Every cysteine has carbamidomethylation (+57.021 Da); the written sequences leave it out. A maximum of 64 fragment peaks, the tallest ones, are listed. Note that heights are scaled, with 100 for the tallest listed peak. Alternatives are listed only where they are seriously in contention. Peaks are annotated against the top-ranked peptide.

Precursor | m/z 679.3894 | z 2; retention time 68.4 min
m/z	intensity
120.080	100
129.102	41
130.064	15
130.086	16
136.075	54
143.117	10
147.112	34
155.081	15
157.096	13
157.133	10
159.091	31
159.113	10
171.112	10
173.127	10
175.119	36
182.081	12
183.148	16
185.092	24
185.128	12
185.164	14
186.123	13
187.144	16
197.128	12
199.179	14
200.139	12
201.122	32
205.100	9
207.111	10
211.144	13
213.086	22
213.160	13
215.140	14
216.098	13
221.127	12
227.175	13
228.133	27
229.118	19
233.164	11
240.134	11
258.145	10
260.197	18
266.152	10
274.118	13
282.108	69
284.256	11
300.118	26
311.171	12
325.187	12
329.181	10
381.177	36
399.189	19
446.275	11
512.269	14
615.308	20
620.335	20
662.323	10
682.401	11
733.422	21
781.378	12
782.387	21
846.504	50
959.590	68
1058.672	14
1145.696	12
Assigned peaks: 147.112 [y1] | 260.197 [y2] | 446.275 [y3] | 620.335 [y5] | 733.422 [y6] | 846.504 [y7] | 959.590 [y8] | 1145.696 [y10] | 213.086 [b2] | 300.118 [b3] | 399.189 [b4] | 512.269 [b5] | 129.102 [y1-H2O] | 130.086 [y1-NH3] | 282.108 [b3-H2O] | 381.177 [b4-H2O] | 185.092 [a2] | 159.091 [imm W]
Call: DPSVIILSSWLK
Certainty: 99%
Mods: none; Theoretical neutral mass: 1356.7653 Da; Mass error: -0.8 ppm; Backbone bonds with an ion: 9 of 11; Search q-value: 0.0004; Order not shown by the fragments: D1-P2

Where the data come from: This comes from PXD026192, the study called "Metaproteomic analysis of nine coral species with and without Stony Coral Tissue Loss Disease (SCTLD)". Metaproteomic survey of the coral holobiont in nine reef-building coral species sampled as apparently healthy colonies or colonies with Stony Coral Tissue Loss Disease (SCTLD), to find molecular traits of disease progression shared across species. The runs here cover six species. Sample conditions: organism: Meandrina meandrites; material: coral nubbin (tissue with skeleton). Protein digestion was performed with trypsin. Instrument | Orbitrap Fusion Lumos.